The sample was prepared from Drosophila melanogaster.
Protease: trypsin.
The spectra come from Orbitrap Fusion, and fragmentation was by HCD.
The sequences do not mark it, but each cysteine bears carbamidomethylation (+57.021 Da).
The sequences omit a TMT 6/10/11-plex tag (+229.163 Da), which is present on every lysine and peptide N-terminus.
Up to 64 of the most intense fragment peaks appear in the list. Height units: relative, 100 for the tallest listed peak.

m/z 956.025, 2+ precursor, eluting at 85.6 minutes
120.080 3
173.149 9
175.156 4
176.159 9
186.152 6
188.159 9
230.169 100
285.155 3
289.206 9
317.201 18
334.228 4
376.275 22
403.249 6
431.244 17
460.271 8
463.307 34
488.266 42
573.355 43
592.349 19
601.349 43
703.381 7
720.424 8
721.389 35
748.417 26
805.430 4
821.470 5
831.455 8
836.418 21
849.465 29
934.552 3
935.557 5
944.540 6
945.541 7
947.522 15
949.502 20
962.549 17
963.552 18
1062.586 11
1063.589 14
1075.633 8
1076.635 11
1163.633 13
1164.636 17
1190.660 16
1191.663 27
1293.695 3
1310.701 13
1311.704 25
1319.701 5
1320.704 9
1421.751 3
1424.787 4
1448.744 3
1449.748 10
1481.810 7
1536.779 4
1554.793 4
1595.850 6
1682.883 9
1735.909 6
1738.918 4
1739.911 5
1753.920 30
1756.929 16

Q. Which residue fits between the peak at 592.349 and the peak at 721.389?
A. The gap is 129.040, which matches glutamate (E), residue mass 129.043.

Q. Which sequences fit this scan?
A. SNGIFTLLDEESK, probability 99%

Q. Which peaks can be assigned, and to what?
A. 230.169 = tag ion, 601.349 = b4+, 573.355 = a4+, 488.266 = b3+, 721.389 = y4+, 463.307 = y2+, 849.465 = b6+, 748.417 = b5+, 376.275 = y1+, 836.418 = y5+, 949.502 = y6+, 592.349 = y3+, 317.201 = b1+, 963.552 = b7+ iso1, 962.549 = b7+, 431.244 = b2+, 1164.636 = y8+ iso1, 1190.660 = b9+, 1063.589 = y7+ iso1, 1310.701 = y9+, 1163.633 = y8+, 1062.586 = y7+, 289.206 = a1+, 831.455 = b6-H2O+, 1075.633 = b8+, 460.271 = a3+, 720.424 = a5+, 703.381 = y4-H2O+, 945.541 = b7-H2O+ iso1, 403.249 = a2+, 944.540 = b7-H2O+, 821.470 = a6+, 1319.701 = b10+, 934.552 = a7+, 285.155 = int(NGI), 1448.744 = b11+, 120.080 = imm F

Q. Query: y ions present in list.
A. y1, y2, y3, y4, y5, y6, y7, y8 and y9.

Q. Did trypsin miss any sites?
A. No missed cleavages.

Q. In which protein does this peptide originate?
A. Myosin heavy chain 95F (jar, Q01989), residues 522 to 534.